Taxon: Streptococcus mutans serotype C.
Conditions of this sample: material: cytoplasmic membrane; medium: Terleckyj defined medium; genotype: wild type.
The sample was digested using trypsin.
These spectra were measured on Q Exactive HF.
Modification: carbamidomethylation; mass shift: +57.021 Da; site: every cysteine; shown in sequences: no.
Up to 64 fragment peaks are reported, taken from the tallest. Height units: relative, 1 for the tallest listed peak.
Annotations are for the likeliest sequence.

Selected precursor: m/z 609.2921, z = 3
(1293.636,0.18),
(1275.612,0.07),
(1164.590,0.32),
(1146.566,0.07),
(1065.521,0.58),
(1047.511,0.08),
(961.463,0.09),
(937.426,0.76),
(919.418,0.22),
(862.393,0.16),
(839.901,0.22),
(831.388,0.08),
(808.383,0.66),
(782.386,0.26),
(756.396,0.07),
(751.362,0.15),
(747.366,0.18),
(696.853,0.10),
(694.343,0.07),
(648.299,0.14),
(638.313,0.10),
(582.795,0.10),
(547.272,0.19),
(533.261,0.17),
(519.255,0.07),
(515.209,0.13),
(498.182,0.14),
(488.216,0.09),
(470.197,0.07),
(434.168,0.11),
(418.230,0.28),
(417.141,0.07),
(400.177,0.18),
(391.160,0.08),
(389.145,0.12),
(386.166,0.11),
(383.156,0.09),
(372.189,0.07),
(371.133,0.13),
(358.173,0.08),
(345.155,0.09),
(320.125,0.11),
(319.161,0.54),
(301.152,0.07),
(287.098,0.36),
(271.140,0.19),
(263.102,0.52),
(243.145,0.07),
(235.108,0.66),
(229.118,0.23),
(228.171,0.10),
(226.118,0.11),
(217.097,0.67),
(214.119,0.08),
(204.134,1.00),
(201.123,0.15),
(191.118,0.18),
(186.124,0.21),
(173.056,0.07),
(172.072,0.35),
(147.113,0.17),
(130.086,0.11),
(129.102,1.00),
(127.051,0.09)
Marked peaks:
147.113,y1 +K
204.134,y2 +G
319.161,y3 +N[+0.9840]
418.230,y4 +V
547.272,y5 +E
694.343,y6 +F
751.362,y7 +G
808.383,y8 +G
937.426,y9 +E
1065.521,y10 +K
533.261,y10++
1164.590,y11 +V
582.795,y11++
1293.636,y12 +E
696.853,y13++ +V
782.386,y15++ +GN
839.901,y16++ +D
263.102,b2 +FD
320.125,b3 +G
434.168,b4 +N
129.102,y1-H2O
130.086,y1-NH3
186.124,y2-H2O
301.152,y3-H2O
919.418,y9-H2O
1047.511,y10-H2O
1275.612,y12-H2O
638.313,y12-H2O++
417.141,b4-NH3
235.108,a2
172.072,internal-GN
173.056,internal-DG
201.123,internal-VE-CO
214.119,internal-NV
228.171,internal-VK
229.118,internal-VE
271.140,internal-GNV
287.098,internal-DGN
372.189,internal-KEGG
386.166,internal-DGNV
391.160,internal-EGGF
Call: FDGNVEVKEGGFEVN[+0.9840]GK, probability 99%
Modified residues: deamidation on N15
Elemental formula: C80H120N20O29
Precursor mass error: +0.8 ppm
Explained intensity: 78%
Bond coverage: 16 of 16
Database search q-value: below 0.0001
Protein: Glyceraldehyde-3-phosphate dehydrogenase (gapC, Q8DVV3)
Residues: 54-70
Protein's organism: Streptococcus mutans
Order not fixed by the main ion series: none